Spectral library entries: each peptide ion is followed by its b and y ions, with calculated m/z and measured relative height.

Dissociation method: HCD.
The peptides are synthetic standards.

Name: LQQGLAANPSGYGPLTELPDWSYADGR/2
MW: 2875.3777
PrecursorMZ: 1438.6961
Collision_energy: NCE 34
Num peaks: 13
175.119 16 y1
232.140 96 y2
242.150 47 b2
347.167 11 y3
370.208 35 b3
427.230 12 b4
581.268 22 y5
668.300 28 y6
682.388 13 b7
854.379 88 y7
1066.459 100 y9
1179.543 35 y10
1676.792 20 y15

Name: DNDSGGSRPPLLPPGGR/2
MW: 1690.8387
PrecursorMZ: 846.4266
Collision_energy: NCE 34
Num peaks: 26
175.119 14 y1
230.077 3 b2
289.162 1 y3
345.104 4 b3
386.215 7 y4
403.748 1 y8^2
432.136 2 b4
452.274 6 y9^2
483.267 53 y5
492.212 1 b10^2
530.325 3 y10^2
573.841 2 y11^2
596.352 8 y6
602.352 1 y12^2
630.862 6 y13^2
674.378 100 y14^2
709.436 2 y7
731.892 3 y15^2
788.913 83 y16^2
789.312 25 b8
806.488 5 y8
903.541 60 y9
1096.502 6 b11
1209.586 45 b12
1403.691 2 b14
1517.734 7 b16

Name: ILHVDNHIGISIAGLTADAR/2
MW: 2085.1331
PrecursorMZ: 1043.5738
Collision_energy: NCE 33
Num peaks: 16
175.119 28 y1
246.156 100 y2
364.234 81 b3
463.303 10 b4
578.330 16 b5
774.410 20 y8
829.432 26 b7
930.490 19 y18^2
942.516 12 b8
974.527 32 y10
1087.611 14 y11
1144.632 92 y12
1257.716 43 y13
1394.775 35 y14
1508.818 27 y15
1623.845 31 y16

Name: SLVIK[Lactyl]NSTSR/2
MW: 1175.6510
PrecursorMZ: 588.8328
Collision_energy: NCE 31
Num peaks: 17
175.119 29 y1
201.123 100 b2
262.151 8 y2
300.192 46 b3
363.199 4 y3
364.221 1 b6^2
382.698 9 y6^2
413.276 13 b4
439.241 14 y7^2
450.231 13 y4
458.261 2 b8^2
488.775 9 y8^2
564.274 44 y5
613.392 3 b5
764.390 77 y6
877.474 75 y7
976.542 40 y8

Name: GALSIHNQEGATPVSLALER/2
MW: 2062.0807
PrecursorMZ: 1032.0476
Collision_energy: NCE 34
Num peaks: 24
175.119 70 y1
242.150 41 b3
304.162 12 y2
329.182 32 b4
417.246 18 y3
442.266 9 b5
488.283 13 y4
579.325 38 b6
688.399 20 y6
693.368 22 b7
811.418 72 y15^2
821.426 11 b8
867.960 7 y16^2
884.520 73 y8
950.469 23 b9
985.568 33 y9
1007.490 9 b10
1056.605 19 y10
1113.626 87 y11
1179.575 12 b12
1242.669 63 y12
1370.727 53 y13
1484.770 100 y14
1621.829 52 y15

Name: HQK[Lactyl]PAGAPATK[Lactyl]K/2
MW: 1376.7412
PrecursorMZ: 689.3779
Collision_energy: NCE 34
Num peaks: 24
147.113 16 y1
266.125 56 b2
347.229 25 y2
381.698 2 b7^2
430.225 10 b8^2
448.277 15 y3
456.761 7 y9^2
466.241 43 b3
519.314 4 y4
556.819 2 y10^2
616.366 60 y5
620.848 3 y11^2
634.331 5 b5
687.404 4 y6
691.352 5 b6
744.425 12 y7
762.389 33 b7
815.462 7 y8
912.515 100 y9
930.479 7 b9
1031.527 9 b10
1112.631 43 y10
1231.643 8 b11
1240.690 4 y11

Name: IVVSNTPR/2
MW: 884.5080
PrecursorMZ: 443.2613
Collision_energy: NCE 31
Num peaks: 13
175.119 9 y1
213.160 40 b2
272.172 4 y2
287.651 1 y5^2
312.228 1 b3
337.185 3 y6^2
373.219 2 y3
399.260 1 b4
487.262 6 y4
574.294 44 y5
614.351 1 b6
673.363 100 y6
772.431 15 y7

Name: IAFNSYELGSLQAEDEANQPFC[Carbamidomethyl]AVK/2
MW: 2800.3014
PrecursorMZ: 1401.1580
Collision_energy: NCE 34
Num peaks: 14
147.113 16 y1
185.128 19 b2
246.181 9 y2
317.218 16 y3
446.240 10 b4
477.249 23 y4
721.370 100 y6
963.472 17 y8
1034.509 14 y9
1163.551 12 y10
1278.578 10 y11
1407.621 14 y12
1478.658 13 y13
1863.854 10 y17

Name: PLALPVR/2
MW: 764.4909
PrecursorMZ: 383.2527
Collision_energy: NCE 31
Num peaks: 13
175.119 14 y1
211.144 25 b2
242.666 1 y4^2
274.187 1 y2
282.181 19 b3
334.726 1 y6^2
371.240 26 y3
395.265 2 b4
484.324 13 y4
492.318 1 b5
555.361 100 y5
591.386 1 b6
668.445 44 y6

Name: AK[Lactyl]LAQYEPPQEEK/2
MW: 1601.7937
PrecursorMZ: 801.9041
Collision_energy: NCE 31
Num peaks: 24
147.113 13 y1
272.160 92 b2
364.185 3 y6^2
385.245 38 b3
405.198 3 y3
456.282 10 b4
510.238 1 y8^2
574.267 2 y9^2
584.340 3 b5
599.809 1 b10^2
630.309 17 y5
664.330 1 b11^2
666.328 1 y11^2
727.362 100 y6
747.404 4 b6
856.405 13 y7
876.446 2 b7
973.499 10 b8
1019.468 16 y8
1147.527 4 y9
1198.610 1 b10
1218.564 16 y10
1327.653 1 b11
1331.648 9 y11

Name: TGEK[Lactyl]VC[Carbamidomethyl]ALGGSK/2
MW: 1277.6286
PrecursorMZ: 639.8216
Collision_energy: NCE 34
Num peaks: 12
147.113 24 y1
159.076 46 b2
234.145 45 y2
288.119 15 b3
291.166 19 y3
348.188 100 y4
461.272 39 y5
488.235 45 b4
532.309 44 y6
587.304 5 b5
818.371 3 b7
1177.588 12 y11